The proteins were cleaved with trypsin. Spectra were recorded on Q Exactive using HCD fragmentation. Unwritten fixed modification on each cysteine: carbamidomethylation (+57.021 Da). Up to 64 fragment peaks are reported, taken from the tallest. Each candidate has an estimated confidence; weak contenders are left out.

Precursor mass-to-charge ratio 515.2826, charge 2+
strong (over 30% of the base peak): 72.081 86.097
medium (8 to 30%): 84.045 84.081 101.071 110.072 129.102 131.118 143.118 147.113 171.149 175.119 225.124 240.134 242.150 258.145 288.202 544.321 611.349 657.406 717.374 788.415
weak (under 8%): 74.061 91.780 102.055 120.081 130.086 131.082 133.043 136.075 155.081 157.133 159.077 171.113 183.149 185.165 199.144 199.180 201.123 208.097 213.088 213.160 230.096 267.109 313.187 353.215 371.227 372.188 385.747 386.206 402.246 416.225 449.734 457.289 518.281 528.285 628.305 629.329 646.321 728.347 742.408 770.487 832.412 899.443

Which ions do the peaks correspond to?
- 147.113: y1 +K
- 518.281: y4 +EEL
- 717.374: y6 +AQ
- 788.415: y7 +A
- 242.150: b2 +LQ
- 313.187: b3 +A
- 129.102: y1-H2O
- 130.086: y1-NH3
- 371.227: y3-H2O
- 899.443: y8-NH3
- 449.734: y8-H2O²⁺
- 225.124: b2-NH3
- 84.045: E-H2O immonium
- 84.081: K-NH3 immonium
- 86.097: L/I immonium
- 101.071: Q immonium
- 102.055: E immonium

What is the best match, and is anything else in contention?
LQAAQEELK [99%]